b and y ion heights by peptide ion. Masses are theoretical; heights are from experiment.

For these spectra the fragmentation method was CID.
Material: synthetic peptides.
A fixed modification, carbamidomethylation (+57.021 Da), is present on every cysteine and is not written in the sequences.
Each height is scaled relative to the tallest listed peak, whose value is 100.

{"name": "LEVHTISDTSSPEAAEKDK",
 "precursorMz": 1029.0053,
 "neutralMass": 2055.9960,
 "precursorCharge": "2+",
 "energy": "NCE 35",
 "m_z": [342.202, 390.235, 479.261, 498.753, 519.277, 542.269, 580.309, 581.783, 590.314, 639.296, 661.352, 682.812, 693.393, 734.352, 769.870, 780.425, 789.878, 790.394, 834.392, 858.408, 887.447, 895.452, 898.439, 907.942, 955.953, 972.463, 974.479, 996.500, 1061.511, 1083.532, 1162.559, 1170.564, 1277.586, 1364.618, 1396.659, 1467.696, 1477.702, 1538.733, 1578.749, 1667.776, 1715.808, 1795.871],
 "height": [2, 8, 12, 1, 9, 2, 24, 2, 11, 2, 21, 3, 25, 2, 1, 10, 11, 3, 5, 60, 53, 48, 2, 87, 75, 5, 22, 15, 21, 7, 79, 14, 22, 100, 13, 8, 39, 11, 34, 16, 2, 3],
 "ion": ["b3", "y3", "b4", "b9 2+", "y4", "b10 2+", "b5", "y11 2+", "y5", "y12 2+", "y6", "y13 2+", "b6", "b14 2+", "b15 2+", "b7", "y15 2+", "y7", "b16 2+", "y16 2+", "y8", "b8", "b17 2+", "y17 2+", "b18 2+", "y18 2+", "y9", "b9", "y10", "b10", "y11", "b11", "y12", "y13", "b13", "b14", "y14", "b15", "y15", "b16", "y16", "b17"]}

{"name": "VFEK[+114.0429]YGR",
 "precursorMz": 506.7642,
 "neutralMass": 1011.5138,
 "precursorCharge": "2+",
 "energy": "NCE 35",
 "m_z": [175.119, 232.140, 247.144, 376.187, 383.696, 395.204, 457.230, 618.325, 637.342, 766.384, 781.388, 838.409, 913.453],
 "height": [2, 13, 30, 6, 16, 38, 61, 18, 39, 100, 12, 4, 7],
 "ion": ["y1", "y2", "b2", "b3", "y5 2+", "y3", "y6 2+", "b4", "y4", "y5", "b5", "b6", "y6"]}

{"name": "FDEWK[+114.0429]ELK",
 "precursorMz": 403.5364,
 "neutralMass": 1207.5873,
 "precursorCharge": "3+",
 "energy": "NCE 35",
 "m_z": [130.602, 147.113, 195.123, 260.197, 263.103, 316.192, 389.239, 392.145, 409.232, 473.753, 475.206, 531.267, 578.225, 631.377, 817.457, 820.362, 949.405],
 "height": [2, 31, 2, 79, 35, 31, 100, 83, 10, 41, 56, 73, 22, 13, 4, 4, 4],
 "ion": ["y2 2+", "y1", "y3 2+", "y2", "b2", "y4 2+", "y3", "b3", "y5 2+", "y6 2+", "b6 2+", "y7 2+", "b4", "y4", "y5", "b5", "b6"]}